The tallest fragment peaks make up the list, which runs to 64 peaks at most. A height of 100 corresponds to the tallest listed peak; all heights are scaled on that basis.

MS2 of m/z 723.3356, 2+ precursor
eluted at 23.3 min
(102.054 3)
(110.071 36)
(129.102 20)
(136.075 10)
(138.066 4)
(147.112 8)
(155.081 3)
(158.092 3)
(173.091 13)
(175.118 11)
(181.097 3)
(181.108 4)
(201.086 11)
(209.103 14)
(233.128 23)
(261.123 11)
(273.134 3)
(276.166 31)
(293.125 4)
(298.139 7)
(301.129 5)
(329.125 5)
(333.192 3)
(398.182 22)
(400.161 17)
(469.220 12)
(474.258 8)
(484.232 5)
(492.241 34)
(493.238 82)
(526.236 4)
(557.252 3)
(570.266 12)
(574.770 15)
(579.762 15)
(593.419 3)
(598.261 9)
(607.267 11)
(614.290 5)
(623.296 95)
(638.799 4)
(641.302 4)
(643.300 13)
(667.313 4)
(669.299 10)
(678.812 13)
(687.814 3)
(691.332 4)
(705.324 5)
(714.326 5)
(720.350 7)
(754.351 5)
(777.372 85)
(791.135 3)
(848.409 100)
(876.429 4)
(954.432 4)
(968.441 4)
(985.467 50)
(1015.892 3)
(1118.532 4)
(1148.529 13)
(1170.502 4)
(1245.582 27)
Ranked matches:
1. AEPYHAGLDSETR (very strong, 99%)
Mods: none | Matched intensity: 85%
Interpreted peaks: 102.054 (imm(E)), 110.071 (imm(H)), 136.075 (imm(Y)), 158.092 (y1-NH3), 173.091 (a2), 175.118 (y1), 181.108 (internal HA-CO), 201.086 (b2), 209.103 (internal HA), 233.128 (internal PY-CO), 261.123 (internal PY), 273.134 (internal YH-CO), 276.166 (y2), 298.139 (b3), 301.129 (internal YH), 398.182 (internal PYH), 469.220 (internal PYHA), 484.232 (y9-H2O²⁺), 492.241 (y4), 493.238 (y9²⁺), 526.236 (internal PYHAG), 570.266 (a5), 574.770 (y10²⁺), 598.261 (b5), 607.267 (y5), 614.290 (y11-H2O²⁺), 623.296 (y11²⁺), 641.302 (a6), 669.299 (b6), 678.812 (y12-H2O²⁺), 687.814 (y12²⁺), 714.326 (precursor-H2O²⁺), 720.350 (y6), 777.372 (y7), 848.409 (y8), 954.432 (b9), 968.441 (y9-NH3), 985.467 (y9), 1148.529 (y10), 1170.502 (b11), 1245.582 (y11)

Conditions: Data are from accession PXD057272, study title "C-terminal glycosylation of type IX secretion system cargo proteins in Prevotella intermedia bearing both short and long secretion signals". The analysed material came from Prevotella intermedia ATCC 25611 = DSM 20706. Sample details: strain: ATCC 25611; medium: brain-heart infusion and tryptic soy broth with hemin, vitamin K and cysteine; time: 24 h growth. Enzyme used for proteolysis: trypsin. MS used: Orbitrap Fusion Lumos.